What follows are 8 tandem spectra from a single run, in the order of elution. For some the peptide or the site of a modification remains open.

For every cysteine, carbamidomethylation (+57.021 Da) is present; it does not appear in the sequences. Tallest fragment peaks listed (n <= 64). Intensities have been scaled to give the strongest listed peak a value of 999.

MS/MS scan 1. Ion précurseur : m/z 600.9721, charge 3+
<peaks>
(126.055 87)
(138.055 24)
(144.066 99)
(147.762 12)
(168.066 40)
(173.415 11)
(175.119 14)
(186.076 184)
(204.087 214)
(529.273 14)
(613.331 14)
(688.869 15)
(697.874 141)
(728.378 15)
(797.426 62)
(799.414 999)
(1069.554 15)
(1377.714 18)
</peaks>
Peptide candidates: no reliable match

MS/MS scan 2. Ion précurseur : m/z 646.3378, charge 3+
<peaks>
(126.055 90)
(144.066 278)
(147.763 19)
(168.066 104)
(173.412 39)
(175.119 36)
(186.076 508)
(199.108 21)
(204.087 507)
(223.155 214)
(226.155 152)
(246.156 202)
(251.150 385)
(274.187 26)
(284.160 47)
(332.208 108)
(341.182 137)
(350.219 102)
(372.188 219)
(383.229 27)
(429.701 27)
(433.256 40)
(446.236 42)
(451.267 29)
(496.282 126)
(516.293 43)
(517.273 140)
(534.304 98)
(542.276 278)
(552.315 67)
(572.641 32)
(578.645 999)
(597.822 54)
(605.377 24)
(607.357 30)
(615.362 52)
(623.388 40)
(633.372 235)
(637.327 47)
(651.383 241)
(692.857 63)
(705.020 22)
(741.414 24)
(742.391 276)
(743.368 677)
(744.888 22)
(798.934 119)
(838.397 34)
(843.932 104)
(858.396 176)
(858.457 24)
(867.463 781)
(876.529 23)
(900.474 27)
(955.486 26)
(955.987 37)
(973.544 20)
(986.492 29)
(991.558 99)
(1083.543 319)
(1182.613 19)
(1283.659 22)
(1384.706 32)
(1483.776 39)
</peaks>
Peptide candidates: no peptide assigned

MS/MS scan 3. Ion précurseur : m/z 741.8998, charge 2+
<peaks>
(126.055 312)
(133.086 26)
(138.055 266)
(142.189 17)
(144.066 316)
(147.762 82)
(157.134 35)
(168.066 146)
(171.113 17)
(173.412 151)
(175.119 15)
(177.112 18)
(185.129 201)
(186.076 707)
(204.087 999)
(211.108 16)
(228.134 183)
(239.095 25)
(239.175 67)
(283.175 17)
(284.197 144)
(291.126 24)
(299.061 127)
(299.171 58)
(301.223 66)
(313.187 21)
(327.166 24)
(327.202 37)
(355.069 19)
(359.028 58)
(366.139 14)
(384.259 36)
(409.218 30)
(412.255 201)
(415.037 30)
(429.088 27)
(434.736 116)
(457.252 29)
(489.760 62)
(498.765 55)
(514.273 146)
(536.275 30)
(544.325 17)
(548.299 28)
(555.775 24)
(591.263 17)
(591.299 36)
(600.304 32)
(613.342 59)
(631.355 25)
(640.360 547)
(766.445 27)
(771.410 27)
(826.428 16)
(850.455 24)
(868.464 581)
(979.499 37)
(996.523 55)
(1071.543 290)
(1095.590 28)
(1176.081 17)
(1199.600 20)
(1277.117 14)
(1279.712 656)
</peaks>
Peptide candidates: no reliable match

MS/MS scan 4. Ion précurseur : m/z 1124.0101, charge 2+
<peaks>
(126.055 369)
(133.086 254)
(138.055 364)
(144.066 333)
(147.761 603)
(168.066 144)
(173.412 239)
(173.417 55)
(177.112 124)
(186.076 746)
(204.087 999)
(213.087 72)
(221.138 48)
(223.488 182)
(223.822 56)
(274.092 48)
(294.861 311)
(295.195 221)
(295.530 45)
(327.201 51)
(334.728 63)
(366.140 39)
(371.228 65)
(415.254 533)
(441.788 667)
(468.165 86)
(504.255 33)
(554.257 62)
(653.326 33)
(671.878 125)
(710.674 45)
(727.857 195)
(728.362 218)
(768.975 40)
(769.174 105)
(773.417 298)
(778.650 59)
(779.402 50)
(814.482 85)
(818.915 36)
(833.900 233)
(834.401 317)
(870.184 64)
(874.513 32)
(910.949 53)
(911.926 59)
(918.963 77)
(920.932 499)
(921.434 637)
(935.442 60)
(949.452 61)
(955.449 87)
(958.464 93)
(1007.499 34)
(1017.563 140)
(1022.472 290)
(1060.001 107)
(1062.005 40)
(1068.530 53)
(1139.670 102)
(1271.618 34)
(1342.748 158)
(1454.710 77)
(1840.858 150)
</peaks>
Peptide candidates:
* S[+203.0794]S[+203.0794]PDPTSTLSNTVSYER (confidence 40%)
Annotation: 554.257 [y4]; 653.326 [y5]; 727.857 [y13^2]; 728.362 [y13^2 M+1]; 833.900 [y15^2]; 834.401 [y15^2 M+1]; 955.449 [y8]; 1068.530 [y9]; 1454.710 [y13]

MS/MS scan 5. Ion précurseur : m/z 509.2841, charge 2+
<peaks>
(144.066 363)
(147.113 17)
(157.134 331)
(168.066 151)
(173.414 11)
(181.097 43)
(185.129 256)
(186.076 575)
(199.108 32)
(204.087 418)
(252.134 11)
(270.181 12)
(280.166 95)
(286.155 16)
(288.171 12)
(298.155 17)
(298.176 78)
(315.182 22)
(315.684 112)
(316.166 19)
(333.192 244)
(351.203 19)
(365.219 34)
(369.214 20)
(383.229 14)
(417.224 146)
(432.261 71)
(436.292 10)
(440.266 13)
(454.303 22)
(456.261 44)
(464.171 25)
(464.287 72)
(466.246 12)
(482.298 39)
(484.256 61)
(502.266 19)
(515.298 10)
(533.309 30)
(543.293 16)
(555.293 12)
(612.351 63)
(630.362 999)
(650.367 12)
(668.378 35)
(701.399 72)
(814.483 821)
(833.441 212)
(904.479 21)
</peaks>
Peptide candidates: no reliable match

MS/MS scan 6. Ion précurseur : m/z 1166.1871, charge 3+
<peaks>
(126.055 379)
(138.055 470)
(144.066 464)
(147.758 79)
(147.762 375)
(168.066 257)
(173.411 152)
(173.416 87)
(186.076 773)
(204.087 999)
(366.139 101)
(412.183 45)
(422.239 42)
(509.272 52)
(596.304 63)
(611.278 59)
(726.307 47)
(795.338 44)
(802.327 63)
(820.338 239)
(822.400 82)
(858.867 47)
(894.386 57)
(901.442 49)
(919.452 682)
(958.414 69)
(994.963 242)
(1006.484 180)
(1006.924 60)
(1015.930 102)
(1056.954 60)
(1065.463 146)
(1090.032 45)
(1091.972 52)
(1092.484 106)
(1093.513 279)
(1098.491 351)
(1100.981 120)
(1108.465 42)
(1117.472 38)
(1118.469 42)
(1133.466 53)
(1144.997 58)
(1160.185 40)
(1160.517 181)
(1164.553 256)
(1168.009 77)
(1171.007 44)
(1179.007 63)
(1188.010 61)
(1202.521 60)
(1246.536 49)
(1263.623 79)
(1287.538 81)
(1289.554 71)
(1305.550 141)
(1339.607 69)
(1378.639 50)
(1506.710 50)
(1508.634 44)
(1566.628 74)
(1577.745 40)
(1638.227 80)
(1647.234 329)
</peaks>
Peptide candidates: unknown

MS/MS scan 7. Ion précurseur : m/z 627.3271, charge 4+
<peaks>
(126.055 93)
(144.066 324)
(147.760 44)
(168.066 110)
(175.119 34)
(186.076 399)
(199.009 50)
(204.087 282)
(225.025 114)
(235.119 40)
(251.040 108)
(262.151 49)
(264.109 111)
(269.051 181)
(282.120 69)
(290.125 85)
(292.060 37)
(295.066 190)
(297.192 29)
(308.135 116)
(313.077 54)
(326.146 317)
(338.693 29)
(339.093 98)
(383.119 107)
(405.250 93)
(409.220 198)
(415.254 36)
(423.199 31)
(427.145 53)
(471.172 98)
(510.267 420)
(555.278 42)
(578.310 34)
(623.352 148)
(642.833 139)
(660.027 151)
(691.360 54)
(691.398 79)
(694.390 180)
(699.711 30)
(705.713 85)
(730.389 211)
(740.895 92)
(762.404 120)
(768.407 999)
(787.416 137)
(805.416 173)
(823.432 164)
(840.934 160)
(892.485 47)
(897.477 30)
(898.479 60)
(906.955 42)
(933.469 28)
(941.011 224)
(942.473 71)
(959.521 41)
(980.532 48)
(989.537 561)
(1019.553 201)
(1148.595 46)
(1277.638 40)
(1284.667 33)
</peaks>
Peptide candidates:
* ST[+203.0794]HPPPLPAKEEPVEALTFSR (confidence 25%)
* S[+203.0794]THPPPLPAKEEPVEALTFSR (confidence 15%)
The doubt is over which residue is modified.
Annotation under the best match: 175.119 [y1]; 262.151 [y2]; 297.192 [internal PAK]; 338.693 [y6-18^2]; 405.250 [internal PPPL]; 409.220 [y3]; 510.267 [y4]; 555.278 [internal PAKEE]; 623.352 [y5]; 660.027 [y18^3]; 694.390 [y6]; 705.713 [y19^3]; 787.416 [y14^2]; 805.416 [y7-18]; 823.432 [y7]; 892.485 [y16^2]; 906.955 [b15^2]; 933.469 [b7]; 941.011 [y17^2]; 942.473 [b16^2]; 980.532 [y18-18^2]; 989.537 [y18^2]; 1019.553 [y9]; 1148.595 [y10]; 1277.638 [y11]

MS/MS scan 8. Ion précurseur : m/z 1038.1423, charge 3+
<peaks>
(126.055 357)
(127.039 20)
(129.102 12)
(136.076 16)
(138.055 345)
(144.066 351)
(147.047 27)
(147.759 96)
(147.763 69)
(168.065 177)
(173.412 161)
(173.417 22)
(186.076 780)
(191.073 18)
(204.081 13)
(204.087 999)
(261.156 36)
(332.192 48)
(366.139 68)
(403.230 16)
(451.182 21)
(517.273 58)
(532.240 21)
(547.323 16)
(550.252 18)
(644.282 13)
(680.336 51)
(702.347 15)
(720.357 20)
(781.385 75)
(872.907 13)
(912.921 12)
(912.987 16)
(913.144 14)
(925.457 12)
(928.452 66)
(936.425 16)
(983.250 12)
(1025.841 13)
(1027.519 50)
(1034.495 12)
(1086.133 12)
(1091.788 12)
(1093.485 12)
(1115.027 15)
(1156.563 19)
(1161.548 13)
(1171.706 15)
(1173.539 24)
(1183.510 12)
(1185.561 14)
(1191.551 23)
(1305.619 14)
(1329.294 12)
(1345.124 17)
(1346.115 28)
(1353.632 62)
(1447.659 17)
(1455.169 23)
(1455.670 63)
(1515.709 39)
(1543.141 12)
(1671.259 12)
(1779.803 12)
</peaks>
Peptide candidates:
* GTYEVGLEDNIGS[+203.0794]NT[+203.0794]EVFTYNAANK (confidence 20%)
* GTYEVGLEDNIGSN[+203.0794]T[+203.0794]EVFTYNAANK (confidence 10%)
* GTYEVGLEDNIGS[+203.0794]N[+203.0794]TEVFTYNAANK (confidence 10%)
The doubt is over which residue is modified.
Annotation under the best match: 129.102 [y1-18]; 136.076 [immonium Y]; 261.156 [y2]; 332.192 [y3]; 403.230 [y4]; 451.182 [b4]; 517.273 [y5]; 532.240 [b5-18]; 550.252 [b5]; 680.336 [y6]; 702.347 [b7-18]; 720.357 [b7]; 781.385 [y7]; 928.452 [y8]; 1027.519 [y9]; 1156.563 [y10]; 1173.539 [b11-18]; 1191.551 [b11]

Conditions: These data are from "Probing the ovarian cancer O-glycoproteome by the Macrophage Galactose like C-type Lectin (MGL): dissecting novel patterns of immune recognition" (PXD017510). Organism of origin: Homo sapiens. Sample details: strain: OVCAR-3; material: secretome (conditioned culture medium); genotype: COSMC knockout (SimpleCell); medium: RPMI 1640 with 10% fetal calf serum; health: ovarian cancer; extract: VVA lectin weak affinity chromatography Tn-glycopeptide enrichment. Digest: trypsin. Measured on Orbitrap Fusion (HCD).